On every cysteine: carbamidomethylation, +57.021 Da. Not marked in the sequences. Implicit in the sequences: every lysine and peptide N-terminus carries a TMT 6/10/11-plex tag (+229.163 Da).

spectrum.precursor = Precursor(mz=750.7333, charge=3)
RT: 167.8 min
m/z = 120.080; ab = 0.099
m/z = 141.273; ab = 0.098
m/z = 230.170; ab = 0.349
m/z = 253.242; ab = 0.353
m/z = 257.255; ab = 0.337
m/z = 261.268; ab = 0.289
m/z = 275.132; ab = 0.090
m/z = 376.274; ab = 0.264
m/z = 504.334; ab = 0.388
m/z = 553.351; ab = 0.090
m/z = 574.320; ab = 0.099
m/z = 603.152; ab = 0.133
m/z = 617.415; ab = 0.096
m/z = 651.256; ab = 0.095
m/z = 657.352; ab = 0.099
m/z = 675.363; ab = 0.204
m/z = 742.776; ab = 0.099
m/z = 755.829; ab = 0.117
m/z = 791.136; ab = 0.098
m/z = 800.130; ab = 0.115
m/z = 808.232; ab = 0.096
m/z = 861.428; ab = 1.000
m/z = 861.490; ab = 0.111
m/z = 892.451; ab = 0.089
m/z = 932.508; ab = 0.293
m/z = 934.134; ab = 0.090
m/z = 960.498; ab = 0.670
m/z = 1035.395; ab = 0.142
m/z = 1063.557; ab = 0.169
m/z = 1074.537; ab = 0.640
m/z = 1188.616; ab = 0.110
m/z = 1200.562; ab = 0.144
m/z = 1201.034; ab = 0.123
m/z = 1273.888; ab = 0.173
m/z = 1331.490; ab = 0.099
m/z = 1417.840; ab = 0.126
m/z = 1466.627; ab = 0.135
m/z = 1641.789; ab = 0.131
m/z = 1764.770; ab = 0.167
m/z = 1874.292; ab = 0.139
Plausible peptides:
* WASTEGVNIMADEIQK - high
Modified residues: only the fixed ones
Calculated mass: 2249.1768 Da
Share of listed intensity explained: 50%
Precursor neutral mass: 2249.178 Da
What each peak is: 376.274 is y_1; 504.334 is y_2; 617.415 is y_3; 861.490 is y_5; 1063.557 is y_7; 574.320 is b_3; 675.363 is b_4; 861.428 is b_6; 960.498 is b_7; 1074.537 is b_8; 657.352 is b_4-H2O; 230.170 is tag ion

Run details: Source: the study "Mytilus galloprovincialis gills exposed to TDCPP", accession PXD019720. Species sampled: Mytilus galloprovincialis. The sample: run type: fraction series; material: gills; mixed conditions: control, solvent control (acetone) and TDCPP 10 µg/L at 7 and 28 days; extract: high pH reversed-phase peptide fraction; fraction: fraction 4. Protease for the digest: trypsin. Spectrometer: LTQ Orbitrap Elite.